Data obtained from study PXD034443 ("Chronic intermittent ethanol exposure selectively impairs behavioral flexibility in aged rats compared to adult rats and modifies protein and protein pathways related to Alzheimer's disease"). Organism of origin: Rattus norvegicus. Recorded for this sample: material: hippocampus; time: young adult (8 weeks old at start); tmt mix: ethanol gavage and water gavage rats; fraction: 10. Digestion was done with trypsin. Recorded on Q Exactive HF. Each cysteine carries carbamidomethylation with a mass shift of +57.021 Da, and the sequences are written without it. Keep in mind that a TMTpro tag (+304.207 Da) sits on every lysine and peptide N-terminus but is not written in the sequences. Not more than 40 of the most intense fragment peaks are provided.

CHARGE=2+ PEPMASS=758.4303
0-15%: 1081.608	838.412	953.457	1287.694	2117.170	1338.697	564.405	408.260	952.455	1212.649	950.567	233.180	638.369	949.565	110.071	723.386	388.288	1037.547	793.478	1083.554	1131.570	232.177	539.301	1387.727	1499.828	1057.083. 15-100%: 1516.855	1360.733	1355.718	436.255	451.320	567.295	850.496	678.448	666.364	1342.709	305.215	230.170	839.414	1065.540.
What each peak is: 305.215 intact tag; 408.260 a1; 436.255 b1; 451.320 y1; 539.301 a2; 564.405 y2; 567.295 b2; 638.369 a3; 666.364 b3; 678.448 y3; 723.386 b4; 793.478 y4; 838.412 b5; 850.496 y5; 949.565 y6; 952.455 b6; 1037.547 a7; 1065.540 b7
Call: MMVGN[Deamidated]NLK
Confidence in the match: near certain
Alternatives: none
Molecular formula: C53[13C]14H116N12[15N]4O18S2 | Monoisotopic mass: 1514.8446 Da | Precursor error: +1.0 ppm | Share of listed intensity explained: 37% | Backbone bonds with an ion: 7 of 7 | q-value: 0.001 | Precursor neutral mass: 1514.846 Da | Order not fixed by the main ion series: none